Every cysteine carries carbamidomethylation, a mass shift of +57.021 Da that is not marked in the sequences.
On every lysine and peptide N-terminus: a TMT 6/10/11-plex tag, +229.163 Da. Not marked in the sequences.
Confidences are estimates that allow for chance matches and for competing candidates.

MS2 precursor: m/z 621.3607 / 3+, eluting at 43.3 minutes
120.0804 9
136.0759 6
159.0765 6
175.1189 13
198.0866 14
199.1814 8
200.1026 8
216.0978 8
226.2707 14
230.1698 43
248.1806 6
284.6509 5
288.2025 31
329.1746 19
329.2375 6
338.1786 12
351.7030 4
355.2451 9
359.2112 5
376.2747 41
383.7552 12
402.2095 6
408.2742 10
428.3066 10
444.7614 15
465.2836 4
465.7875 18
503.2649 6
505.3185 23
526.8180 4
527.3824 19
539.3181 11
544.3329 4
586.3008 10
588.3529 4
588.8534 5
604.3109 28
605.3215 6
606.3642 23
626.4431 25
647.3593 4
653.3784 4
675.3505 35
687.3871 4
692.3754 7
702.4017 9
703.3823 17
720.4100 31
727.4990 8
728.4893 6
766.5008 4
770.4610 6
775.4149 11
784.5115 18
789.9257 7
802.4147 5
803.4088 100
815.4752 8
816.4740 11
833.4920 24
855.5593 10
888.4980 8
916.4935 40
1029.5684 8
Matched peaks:
| m/z | ion |
|---|---|
| 376.2747 | y1 +K |
| 505.3185 | y2 +E |
| 606.3642 | y3 +T |
| 720.4100 | y4 +N |
| 833.4920 | y5 +I |
| 359.2112 | b1 +E |
| 503.2649 | b3 +GS |
| 604.3109 | b4 +T |
| 675.3505 | b5 +A |
| 803.4088 | b6 +Q |
| 916.4935 | b7 +L |
| 1029.5684 | b8 +I |
| 588.3529 | y3-H2O |
| 702.4017 | y4-H2O |
| 703.3823 | y4-NH3 |
| 351.7030 | y4-H2O(2+) |
| 815.4752 | y5-H2O |
| 586.3008 | b4-H2O |
| 647.3593 | a5 |
| 775.4149 | a6 |
| 888.4980 | a7 |
| 198.0866 | internal NT-H2O |
| 200.1026 | internal AQ |
| 216.0978 | internal NT |
| 230.1698 | cleaved tag |
Proposed peptide: EGSTAQLIINTEK
Estimated probability: 99%
PTMs: only the fixed ones; Elemental formula: C75[13C]8H142N18[15N]2O27; Mass error: +2.2 ppm; Matched intensity: 57%; Cleavages seen: 11 of 12; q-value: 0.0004; Neutral mass: 1861.060 Da

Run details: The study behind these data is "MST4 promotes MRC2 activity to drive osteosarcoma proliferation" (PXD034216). The analysed material came from Homo sapiens. Conditions of this sample: strain: SaOS-2; material: osteosarcoma cells; tmt mix: MST4 overexpression and empty vector control, three replicates each. enzyme=trypsin. The spectra come from Orbitrap Fusion, and fragmentation was by HCD.